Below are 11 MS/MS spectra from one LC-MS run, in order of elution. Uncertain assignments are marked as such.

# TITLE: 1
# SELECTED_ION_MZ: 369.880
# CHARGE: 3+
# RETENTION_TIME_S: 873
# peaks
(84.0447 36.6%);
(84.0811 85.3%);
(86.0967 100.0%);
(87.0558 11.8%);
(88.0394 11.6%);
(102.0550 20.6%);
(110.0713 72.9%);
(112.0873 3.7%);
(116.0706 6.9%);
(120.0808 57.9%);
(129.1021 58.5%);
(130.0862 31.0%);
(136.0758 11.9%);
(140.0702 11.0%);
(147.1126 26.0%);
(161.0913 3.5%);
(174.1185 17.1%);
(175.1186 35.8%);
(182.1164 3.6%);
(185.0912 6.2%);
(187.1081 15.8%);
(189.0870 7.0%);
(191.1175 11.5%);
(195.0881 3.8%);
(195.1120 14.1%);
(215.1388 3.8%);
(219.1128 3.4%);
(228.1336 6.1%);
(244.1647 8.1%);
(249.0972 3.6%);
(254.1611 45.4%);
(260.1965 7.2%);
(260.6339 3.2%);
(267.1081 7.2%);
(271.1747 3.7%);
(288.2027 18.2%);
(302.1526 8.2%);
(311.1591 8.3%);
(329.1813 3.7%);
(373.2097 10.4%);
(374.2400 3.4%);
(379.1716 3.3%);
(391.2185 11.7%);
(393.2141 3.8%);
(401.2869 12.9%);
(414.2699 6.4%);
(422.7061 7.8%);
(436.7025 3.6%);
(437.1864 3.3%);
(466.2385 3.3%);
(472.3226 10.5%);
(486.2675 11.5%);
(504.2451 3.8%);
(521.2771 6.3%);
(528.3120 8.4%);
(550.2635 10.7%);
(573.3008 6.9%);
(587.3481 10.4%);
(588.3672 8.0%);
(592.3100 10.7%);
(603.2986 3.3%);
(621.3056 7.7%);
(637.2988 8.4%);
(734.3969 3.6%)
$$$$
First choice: RPHETLNLK
Confidence: firm
Modifications: none; Chemical formula: C48H82N16O14; Calculated monoisotopic mass: 1106.6196 Da; Share of listed intensity explained: 61%; Observed mass: 1106.618 Da
Matched peaks:
ion	m/z
E-H2O immonium	84.0447
K-NH3 immonium	84.0811
L/I immonium	86.0967
N immonium	87.0558
E immonium	102.0550
H immonium	110.0713
R-NH3 immonium	112.0873
y1-H2O	129.1021
y1-NH3	130.0862
y1	147.1126
b3-H2O(2+)	187.1081
y4(2+)	244.1647
b2	254.1611
y2	260.1965
b4(2+)	260.6339
b5-H2O(2+)	302.1526
b5(2+)	311.1591
int(TLN)	329.1813
b3-H2O	373.2097
y3	374.2400
b3	391.2185
y5	588.3672
b5-H2O	603.2986
b5	621.3056
b6	734.3969

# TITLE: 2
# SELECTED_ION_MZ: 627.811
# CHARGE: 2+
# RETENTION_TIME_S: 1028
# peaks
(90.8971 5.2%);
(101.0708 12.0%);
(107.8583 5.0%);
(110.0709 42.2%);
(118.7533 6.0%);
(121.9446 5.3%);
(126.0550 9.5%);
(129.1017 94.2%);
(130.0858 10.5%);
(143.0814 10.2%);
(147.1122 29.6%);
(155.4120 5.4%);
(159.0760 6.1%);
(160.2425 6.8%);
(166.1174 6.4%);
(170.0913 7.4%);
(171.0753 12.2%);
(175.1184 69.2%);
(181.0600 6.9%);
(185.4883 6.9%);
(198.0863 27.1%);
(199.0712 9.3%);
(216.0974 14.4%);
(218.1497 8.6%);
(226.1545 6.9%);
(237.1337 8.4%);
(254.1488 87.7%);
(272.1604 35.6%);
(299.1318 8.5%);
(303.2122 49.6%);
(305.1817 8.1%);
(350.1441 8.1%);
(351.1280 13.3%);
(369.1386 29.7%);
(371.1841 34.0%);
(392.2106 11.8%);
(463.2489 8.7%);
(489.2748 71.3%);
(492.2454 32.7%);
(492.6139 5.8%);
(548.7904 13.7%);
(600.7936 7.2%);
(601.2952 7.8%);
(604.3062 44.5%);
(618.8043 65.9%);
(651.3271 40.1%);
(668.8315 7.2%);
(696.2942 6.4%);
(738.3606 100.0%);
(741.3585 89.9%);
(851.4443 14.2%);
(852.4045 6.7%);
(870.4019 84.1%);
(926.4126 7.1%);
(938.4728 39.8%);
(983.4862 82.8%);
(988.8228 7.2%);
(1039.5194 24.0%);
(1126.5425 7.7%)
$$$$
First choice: QSTSISSTASSAK
Confidence: firm
Modifications: none; Chemical formula: C49H87N15O23; Calculated monoisotopic mass: 1253.6099 Da; Share of listed intensity explained: 36%; Observed mass: 1253.607 Da
Matched peaks:
ion	m/z
a1	101.0708
y1-H2O	129.1017
y1-NH3	130.0858
y1	147.1122
b2-H2O	198.0863
b2-NH3	199.0712
b2	216.0974
y2	218.1497
b3-H2O	299.1318
y3	305.1817
y4	392.2106
y5	463.2489
prec-H2O(2+)	618.8043
y7	651.3271
y8	738.3606
y9	851.4443
y10	938.4728
y11	1039.5194
y12	1126.5425

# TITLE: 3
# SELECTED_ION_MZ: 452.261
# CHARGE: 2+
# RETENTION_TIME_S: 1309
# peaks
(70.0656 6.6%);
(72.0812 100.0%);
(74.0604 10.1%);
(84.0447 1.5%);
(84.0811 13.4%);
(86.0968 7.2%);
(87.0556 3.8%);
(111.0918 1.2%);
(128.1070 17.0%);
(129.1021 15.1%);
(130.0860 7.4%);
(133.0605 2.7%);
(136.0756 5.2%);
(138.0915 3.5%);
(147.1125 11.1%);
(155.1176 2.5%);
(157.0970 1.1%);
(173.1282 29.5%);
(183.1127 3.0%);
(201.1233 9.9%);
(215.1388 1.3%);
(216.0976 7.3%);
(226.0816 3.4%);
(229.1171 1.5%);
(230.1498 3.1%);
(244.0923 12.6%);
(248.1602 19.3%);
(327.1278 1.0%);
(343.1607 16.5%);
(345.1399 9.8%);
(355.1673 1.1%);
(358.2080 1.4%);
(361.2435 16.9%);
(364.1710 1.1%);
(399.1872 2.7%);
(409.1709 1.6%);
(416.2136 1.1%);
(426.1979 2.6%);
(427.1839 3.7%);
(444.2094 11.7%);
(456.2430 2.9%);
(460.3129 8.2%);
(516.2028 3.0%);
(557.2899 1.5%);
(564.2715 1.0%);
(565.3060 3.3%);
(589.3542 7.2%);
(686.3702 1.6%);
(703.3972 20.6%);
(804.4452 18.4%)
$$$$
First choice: SLNEIVTK
Confidence: firm
Modifications: none; Chemical formula: C39H70N10O14; Calculated monoisotopic mass: 902.5073 Da; Share of listed intensity explained: 73%; Protein: NCAM (MEDL_21882, A0A8S3RMJ4); Observed mass: 902.507 Da
Matched peaks:
ion	m/z
V immonium	72.0812
T immonium	74.0604
E-H2O immonium	84.0447
K-NH3 immonium	84.0811
L/I immonium	86.0968
N immonium	87.0556
y1-H2O	129.1021
y1-NH3	130.0860
y1	147.1125
a2	173.1282
b2-H2O	183.1127
b2	201.1233
int(NE-CO)	216.0976
int(NE-H2O)	226.0816
y2-H2O	230.1498
int(NE)	244.0923
y2	248.1602
a4	416.2136
b4-H2O	426.1979
b4-NH3	427.1839
b4	444.2094
int(NEIV)	456.2430
y4	460.3129
b5	557.2899
y5	589.3542
y6-NH3	686.3702
y6	703.3972

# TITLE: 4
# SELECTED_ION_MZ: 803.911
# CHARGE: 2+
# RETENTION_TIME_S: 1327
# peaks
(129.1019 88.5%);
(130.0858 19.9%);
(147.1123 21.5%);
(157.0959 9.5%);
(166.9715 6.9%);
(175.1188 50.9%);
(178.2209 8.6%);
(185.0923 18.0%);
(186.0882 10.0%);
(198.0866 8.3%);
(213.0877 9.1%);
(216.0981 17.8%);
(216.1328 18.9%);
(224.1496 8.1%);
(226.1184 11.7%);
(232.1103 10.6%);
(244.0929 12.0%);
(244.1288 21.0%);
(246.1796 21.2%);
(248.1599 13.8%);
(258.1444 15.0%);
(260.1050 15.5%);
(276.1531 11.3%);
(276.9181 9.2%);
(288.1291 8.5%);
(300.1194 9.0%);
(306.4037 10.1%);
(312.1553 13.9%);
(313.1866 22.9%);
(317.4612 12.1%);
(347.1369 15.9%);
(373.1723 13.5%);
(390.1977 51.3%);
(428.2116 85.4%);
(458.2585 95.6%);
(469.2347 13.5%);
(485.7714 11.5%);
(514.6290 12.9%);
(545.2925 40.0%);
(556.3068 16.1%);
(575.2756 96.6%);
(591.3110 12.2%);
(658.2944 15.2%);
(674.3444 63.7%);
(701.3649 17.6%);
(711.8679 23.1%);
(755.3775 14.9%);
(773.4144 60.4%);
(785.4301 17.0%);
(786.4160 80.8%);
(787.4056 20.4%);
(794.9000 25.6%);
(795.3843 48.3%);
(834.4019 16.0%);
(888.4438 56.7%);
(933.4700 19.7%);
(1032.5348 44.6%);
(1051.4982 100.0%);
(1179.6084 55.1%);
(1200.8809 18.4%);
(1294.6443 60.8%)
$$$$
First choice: PSKDKYDVVGQNEK
Confidence: firm
Modifications: none; Chemical formula: C69H111N19O25; Calculated monoisotopic mass: 1605.7999 Da; Share of listed intensity explained: 69%; Protein: SLC7A8 (MEDL_2940, A0A8S3PUT1); Observed mass: 1605.807 Da
Matched peaks:
ion	m/z
y1-H2O	129.1019
y1-NH3	130.0858
y1	147.1123
a2	157.0959
b2	185.0923
int(GQ)	186.0882
int(NE-CO)	216.0981
int(SK)	216.1328
int(NE)	244.0929
int(KD)	244.1288
y2-H2O	258.1444
y2	276.1531
b3	313.1866
y3-NH3	373.1723
y3	390.1977
b4	428.2116
b10(2+)	545.2925
b5	556.3068
y5	575.2756
y6	674.3444
b6-H2O	701.3649
y12(2+)	711.8679
y13(2+)	755.3775
y7	773.4144
prec-H2O(2+)	794.9000
prec-NH3(2+)	795.3843
b7	834.4019
y8	888.4438
b8	933.4700
b9	1032.5348
y9	1051.4982
y10	1179.6084
y11	1294.6443

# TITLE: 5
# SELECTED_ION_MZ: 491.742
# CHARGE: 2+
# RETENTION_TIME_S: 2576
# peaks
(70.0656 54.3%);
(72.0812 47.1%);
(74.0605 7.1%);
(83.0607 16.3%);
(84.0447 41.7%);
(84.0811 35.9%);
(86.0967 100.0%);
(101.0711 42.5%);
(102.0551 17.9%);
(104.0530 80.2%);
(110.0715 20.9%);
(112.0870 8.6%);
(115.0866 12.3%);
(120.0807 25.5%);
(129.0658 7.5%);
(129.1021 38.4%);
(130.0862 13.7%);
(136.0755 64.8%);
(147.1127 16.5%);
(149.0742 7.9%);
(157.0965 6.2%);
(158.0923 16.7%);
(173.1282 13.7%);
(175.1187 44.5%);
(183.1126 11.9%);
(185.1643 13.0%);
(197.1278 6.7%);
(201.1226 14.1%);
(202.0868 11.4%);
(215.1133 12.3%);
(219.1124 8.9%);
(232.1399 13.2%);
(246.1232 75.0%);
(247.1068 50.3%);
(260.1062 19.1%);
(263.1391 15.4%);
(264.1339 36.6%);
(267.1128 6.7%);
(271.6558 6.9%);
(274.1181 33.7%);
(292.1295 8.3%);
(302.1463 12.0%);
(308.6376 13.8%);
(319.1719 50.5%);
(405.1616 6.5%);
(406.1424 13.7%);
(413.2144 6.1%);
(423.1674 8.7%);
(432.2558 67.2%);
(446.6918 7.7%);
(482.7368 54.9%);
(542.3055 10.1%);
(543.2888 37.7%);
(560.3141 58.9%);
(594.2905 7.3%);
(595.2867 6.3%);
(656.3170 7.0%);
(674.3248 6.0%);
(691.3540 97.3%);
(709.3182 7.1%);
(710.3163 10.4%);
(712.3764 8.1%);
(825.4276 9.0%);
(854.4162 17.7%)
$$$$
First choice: QYMQLSGR
Confidence: firm
Modifications: none; Chemical formula: C41H67N13O13S; Calculated monoisotopic mass: 981.4702 Da; Share of listed intensity explained: 63%; Observed mass: 981.469 Da
Matched peaks:
ion	m/z
Q-NH3 immonium	84.0447
L/I immonium	86.0967
a1	101.0711
M immonium	104.0530
R-NH3 immonium	112.0870
Y immonium	136.0755
y1-NH3	158.0923
int(LS-CO)	173.1282
y1	175.1187
int(LS-H2O)	183.1126
int(LS)	201.1226
y2-NH3	215.1133
y2	232.1399
int(MQ)	260.1062
a2	264.1339
y5-H2O(2+)	271.6558
b2-H2O	274.1181
b2	292.1295
y3-NH3	302.1463
y3	319.1719
b3-H2O	405.1616
b3-NH3	406.1424
b3	423.1674
y4	432.2558
prec-H2O(2+)	482.7368
y5-H2O	542.3055
y5-NH3	543.2888
y5	560.3141
y6-NH3	674.3248
y6	691.3540
y7	854.4162

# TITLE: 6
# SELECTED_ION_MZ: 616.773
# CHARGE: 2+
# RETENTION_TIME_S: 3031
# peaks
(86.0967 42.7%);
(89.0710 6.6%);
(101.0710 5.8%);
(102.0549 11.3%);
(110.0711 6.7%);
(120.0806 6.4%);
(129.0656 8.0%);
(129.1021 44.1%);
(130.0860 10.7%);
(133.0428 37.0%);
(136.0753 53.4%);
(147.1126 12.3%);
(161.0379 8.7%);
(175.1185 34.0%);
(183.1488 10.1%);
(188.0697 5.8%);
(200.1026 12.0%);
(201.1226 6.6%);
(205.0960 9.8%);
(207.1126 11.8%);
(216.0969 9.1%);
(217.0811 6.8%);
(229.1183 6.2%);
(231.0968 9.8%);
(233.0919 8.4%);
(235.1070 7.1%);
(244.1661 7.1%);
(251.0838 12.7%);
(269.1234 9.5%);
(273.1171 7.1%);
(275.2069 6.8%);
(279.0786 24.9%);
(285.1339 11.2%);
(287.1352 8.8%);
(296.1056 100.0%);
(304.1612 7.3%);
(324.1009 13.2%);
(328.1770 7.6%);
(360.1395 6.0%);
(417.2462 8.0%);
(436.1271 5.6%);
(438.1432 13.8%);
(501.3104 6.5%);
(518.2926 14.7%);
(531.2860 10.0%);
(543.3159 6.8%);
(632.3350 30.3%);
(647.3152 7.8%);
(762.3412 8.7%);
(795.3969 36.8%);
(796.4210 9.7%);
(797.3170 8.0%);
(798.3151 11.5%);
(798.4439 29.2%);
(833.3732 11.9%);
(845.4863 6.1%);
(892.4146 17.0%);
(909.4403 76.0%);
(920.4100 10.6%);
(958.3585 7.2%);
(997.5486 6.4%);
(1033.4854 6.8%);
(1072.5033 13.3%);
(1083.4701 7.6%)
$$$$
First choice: C[+57.0215]YNYNTLER
Confidence: firm
Modifications: carbamidomethylation on C1; Chemical formula: C52H77N15O18S; Calculated monoisotopic mass: 1231.5292 Da; Share of listed intensity explained: 54%; Observed mass: 1231.531 Da
Matched peaks:
ion	m/z
L/I immonium	86.0967
E immonium	102.0549
a1	133.0428
Y immonium	136.0753
y1	175.1185
int(NT)	216.0969
y2-NH3	287.1352
a2	296.1056
y2	304.1612
b2	324.1009
y3	417.2462
b3	438.1432
y4	518.2926
y5	632.3350
y6	795.3969
y7-NH3	892.4146
y7	909.4403
y8	1072.5033

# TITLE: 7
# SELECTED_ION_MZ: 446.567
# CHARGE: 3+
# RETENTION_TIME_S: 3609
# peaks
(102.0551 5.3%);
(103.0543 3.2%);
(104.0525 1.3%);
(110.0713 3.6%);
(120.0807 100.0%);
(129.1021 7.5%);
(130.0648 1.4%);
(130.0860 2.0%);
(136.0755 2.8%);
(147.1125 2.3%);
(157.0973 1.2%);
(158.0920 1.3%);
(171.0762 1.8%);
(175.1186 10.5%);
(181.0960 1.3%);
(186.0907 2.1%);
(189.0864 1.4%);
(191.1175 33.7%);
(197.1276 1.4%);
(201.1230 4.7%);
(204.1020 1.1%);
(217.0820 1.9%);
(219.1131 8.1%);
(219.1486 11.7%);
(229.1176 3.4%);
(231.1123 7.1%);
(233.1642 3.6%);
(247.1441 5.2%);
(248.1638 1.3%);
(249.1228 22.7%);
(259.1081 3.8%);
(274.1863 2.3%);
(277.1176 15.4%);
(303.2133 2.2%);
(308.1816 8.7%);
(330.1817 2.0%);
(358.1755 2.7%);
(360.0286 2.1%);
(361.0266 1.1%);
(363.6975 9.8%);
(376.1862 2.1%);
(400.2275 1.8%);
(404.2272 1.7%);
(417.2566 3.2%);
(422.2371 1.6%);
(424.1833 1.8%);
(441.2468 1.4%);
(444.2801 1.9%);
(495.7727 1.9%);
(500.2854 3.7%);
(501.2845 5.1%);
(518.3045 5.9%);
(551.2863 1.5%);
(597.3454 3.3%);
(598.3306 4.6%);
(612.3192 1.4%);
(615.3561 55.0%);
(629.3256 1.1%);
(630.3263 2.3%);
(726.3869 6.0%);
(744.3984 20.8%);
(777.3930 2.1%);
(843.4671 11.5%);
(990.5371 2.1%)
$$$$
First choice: AFEFVEPTNKR
Confidence: firm
Modifications: none; Chemical formula: C61H92N16O18; Calculated monoisotopic mass: 1336.6776 Da; Share of listed intensity explained: 83%; Protein: TROVE2 (MEDL_36959, A0A8S3ST50); Observed mass: 1336.679 Da
Matched peaks:
ion	m/z
E immonium	102.0551
F immonium	120.0807
y1-NH3	158.0920
y1	175.1186
a2	191.1175
int(VE-CO)	201.1230
b2	219.1131
int(FV-CO)	219.1486
int(VE)	229.1176
int(FV)	247.1441
int(FE-CO)	249.1228
int(FE-H2O)	259.1081
int(FE)	277.1176
y2	303.2133
y5(2+)	308.1816
int(EFV-H2O)	358.1755
y6-H2O(2+)	363.6975
int(EFV)	376.1862
y3-NH3	400.2275
y3	417.2566
y7(2+)	422.2371
int(FEF)	424.1833
int(PTNK)	441.2468
y8(2+)	495.7727
y4	518.3045
y9-H2O(2+)	551.2863
y5-H2O	597.3454
y5-NH3	598.3306
y5	615.3561
y6-H2O	726.3869
y6	744.3984
y7	843.4671
y8	990.5371

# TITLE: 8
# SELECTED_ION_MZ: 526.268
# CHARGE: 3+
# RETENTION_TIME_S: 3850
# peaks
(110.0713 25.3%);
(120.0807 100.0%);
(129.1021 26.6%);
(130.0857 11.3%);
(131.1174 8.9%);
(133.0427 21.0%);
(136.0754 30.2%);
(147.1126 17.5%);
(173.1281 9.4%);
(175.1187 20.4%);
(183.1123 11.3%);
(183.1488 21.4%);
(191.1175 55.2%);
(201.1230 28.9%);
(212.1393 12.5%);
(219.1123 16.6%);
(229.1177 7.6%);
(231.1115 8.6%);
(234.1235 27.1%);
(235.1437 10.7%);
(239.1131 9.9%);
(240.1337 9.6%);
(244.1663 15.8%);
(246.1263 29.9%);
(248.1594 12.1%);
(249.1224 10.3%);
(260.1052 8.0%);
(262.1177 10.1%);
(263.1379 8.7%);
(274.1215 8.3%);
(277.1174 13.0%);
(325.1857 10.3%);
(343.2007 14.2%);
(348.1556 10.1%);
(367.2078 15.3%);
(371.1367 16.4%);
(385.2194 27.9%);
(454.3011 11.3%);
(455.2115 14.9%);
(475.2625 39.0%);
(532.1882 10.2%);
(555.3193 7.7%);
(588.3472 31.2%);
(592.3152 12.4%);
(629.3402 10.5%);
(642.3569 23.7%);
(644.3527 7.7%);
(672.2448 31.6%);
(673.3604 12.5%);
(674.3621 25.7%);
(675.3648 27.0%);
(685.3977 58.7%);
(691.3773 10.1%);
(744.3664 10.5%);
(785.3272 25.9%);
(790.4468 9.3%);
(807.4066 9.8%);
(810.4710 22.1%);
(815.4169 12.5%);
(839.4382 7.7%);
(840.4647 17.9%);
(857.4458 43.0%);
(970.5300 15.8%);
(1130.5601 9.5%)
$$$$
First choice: AFEVC[+57.0215]ISQSAVHTK
Confidence: good
Modifications: carbamidomethylation on C5; Chemical formula: C68H109N19O22S; Calculated monoisotopic mass: 1575.7715 Da; Share of listed intensity explained: 37%; Protein: MFN2 (MEDL_27245, A0A8S3RX23); Observed mass: 1575.782 Da
Matched peaks:
ion	m/z
H immonium	110.0713
F immonium	120.0807
y1-H2O	129.1021
y1-NH3	130.0857
C(cam) immonium	133.0427
y1	147.1126
a2	191.1175
b2	219.1123
y2	248.1594
b3	348.1556
y3-H2O	367.2078
y3	385.2194
y5	555.3193
y6	642.3569
y13-H2O(2+)	744.3664
y8-H2O	839.4382
y8	857.4458
y9	970.5300
y10	1130.5601

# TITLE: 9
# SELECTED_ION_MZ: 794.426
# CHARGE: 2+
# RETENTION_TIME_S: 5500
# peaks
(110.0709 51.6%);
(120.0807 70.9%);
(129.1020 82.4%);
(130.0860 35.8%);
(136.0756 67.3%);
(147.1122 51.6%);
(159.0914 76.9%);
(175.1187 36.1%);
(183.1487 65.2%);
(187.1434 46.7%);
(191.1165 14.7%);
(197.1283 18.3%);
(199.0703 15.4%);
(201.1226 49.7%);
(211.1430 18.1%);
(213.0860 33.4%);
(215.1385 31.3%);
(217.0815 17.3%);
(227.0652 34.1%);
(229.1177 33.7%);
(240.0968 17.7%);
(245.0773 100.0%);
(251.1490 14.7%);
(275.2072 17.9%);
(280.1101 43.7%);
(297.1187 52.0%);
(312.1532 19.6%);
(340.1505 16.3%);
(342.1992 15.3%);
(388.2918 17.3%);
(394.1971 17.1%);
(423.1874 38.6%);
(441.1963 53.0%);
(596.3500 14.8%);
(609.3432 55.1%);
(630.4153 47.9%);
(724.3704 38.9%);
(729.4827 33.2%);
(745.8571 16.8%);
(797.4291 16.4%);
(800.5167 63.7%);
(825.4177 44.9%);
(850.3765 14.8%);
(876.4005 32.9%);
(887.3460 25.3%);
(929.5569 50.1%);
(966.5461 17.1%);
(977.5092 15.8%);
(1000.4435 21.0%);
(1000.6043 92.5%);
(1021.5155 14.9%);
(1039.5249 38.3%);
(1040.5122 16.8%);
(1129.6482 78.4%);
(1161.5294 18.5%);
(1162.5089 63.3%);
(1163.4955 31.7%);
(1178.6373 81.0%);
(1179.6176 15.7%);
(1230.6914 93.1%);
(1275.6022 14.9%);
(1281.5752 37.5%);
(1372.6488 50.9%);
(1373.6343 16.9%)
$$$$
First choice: EDITEAEAVELLKK
Confidence: firm
Modifications: none; Chemical formula: C69H118N16O26; Calculated monoisotopic mass: 1586.8403 Da; Share of listed intensity explained: 37%; Protein: Proteasome subunit beta (MEDL_53670, A0A8S3UC60); Observed mass: 1586.837 Da
Matched peaks:
ion	m/z
y1-H2O	129.1020
y1-NH3	130.0860
y1	147.1122
a2	217.0815
b2-H2O	227.0652
b2	245.0773
y2	275.2072
b3-H2O	340.1505
int(VEL)	342.1992
y3	388.2918
b4-H2O	441.1963
y5	630.4153
y6	729.4827
y7	800.5167
y8	929.5569
y9	1000.6043
y10	1129.6482
y11	1230.6914

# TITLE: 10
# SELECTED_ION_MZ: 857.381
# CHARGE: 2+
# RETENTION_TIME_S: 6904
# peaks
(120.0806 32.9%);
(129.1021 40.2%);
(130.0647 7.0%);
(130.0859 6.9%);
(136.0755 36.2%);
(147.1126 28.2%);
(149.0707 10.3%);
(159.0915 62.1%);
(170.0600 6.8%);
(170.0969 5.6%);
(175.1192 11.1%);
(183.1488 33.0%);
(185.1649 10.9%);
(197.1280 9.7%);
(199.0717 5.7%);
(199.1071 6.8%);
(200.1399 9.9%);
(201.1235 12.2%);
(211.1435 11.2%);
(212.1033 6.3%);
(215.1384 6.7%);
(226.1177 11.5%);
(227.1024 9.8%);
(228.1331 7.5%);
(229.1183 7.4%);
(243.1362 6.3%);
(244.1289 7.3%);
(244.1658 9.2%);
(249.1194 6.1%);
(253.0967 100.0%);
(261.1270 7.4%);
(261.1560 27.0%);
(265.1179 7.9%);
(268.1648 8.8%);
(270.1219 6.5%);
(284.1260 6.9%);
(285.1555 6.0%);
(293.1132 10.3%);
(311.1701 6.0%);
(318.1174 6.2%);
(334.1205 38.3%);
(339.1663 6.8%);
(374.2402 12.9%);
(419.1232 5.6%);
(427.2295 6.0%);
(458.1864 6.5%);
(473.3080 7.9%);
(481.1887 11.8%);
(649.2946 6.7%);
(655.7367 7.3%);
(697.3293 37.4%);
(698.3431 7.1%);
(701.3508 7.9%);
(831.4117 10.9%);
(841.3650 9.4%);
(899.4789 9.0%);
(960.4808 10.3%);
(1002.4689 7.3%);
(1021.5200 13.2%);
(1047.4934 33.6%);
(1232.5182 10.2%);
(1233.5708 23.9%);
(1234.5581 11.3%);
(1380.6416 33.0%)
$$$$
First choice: WM[+15.9949]FWSENEDVLNK
Confidence: firm
Modifications: oxidation on M2; Chemical formula: C78H108N18O24S; Calculated monoisotopic mass: 1712.7505 Da; Share of listed intensity explained: 41%; Protein: UBE2Q (MEDL_34767, A0A8S3SRH1); Observed mass: 1712.747 Da
Matched peaks:
ion	m/z
F immonium	120.0806
y1-H2O	129.1021
y1-NH3	130.0859
y1	147.1126
W immonium	159.0915
y2-NH3	244.1289
y2	261.1560
b2-CH4SO	270.1219
b2	334.1205
y3	374.2402
int(NEDV)	458.1864
y4	473.3080
b3	481.1887
y7	831.4117
y9	1047.4934
y10	1233.5708
y11	1380.6416

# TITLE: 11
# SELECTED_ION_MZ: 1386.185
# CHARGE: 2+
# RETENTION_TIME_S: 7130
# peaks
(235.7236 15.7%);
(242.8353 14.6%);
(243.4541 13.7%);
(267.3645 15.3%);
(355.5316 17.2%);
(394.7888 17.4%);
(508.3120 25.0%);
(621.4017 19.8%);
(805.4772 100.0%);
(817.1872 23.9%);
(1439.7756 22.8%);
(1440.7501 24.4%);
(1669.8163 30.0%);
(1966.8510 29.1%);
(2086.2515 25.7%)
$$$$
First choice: GNTGLGFSIAGGADNPHIGDDPSIFITK
Confidence: tentative
Observed mass: 2770.355 Da
Matched peaks:
ion	m/z
y4	508.3120
y5	621.4017
y7	805.4772
y13	1439.7756
b21	1966.8510

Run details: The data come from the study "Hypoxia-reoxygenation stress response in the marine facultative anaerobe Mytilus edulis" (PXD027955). This sample is of Mytilus edulis origin. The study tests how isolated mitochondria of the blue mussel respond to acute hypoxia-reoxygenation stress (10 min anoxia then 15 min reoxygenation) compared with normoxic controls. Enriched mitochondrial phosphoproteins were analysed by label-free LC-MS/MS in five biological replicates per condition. Experimental condition: material: digestive gland mitochondria; extract: phosphoprotein enrichment; treatment: hypoxia-reoxygenation (10 min anoxia, 15 min reoxygenation). The enzyme used for digestion was trypsin. MS used: Q Exactive.